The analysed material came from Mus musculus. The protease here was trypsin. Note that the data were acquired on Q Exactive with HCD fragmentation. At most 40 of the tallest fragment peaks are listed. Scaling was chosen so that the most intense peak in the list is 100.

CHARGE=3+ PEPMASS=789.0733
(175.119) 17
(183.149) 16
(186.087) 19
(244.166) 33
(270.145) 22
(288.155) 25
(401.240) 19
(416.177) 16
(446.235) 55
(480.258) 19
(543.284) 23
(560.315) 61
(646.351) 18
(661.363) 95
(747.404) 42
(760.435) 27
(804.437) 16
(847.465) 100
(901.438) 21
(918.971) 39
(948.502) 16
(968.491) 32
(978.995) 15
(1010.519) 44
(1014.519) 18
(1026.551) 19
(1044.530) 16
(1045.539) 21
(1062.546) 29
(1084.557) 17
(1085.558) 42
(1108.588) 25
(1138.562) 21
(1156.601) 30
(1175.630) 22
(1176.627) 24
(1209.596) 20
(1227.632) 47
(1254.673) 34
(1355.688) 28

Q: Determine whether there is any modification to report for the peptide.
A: Yep: acetylation on the N-terminus.

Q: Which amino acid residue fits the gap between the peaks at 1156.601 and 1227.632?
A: Observed 71.031, residue mass 71.037, matched to alanine (A).

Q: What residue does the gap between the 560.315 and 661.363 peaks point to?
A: Between the peaks lies a gap of 101.048, matching threonine (T), for which the residue mass is 101.048.

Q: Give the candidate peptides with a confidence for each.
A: (ac)-SGQTLTDRIAAAQYSVTGSAVAR
Confidence: 99%

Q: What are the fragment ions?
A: y1 175.119; y6 560.315; y7 661.363; y8 760.435; y9 847.465; y10 1010.519; y18^2 918.971; b4 416.177; b8 901.438; b9 1014.519; b10 1085.558; b10^2 543.284; b11 1156.601; b12 1227.632; b13 1355.688; int. GQ 186.087; int. SVT-H2O 270.145; int. SVT 288.155

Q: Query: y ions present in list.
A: y1, y6, y7, y8, y9, y10 and y18.

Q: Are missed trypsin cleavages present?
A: 1 skipped, after R8.

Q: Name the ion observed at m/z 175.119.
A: m/z 175.119 is y1: the last residue (R), charge 1+.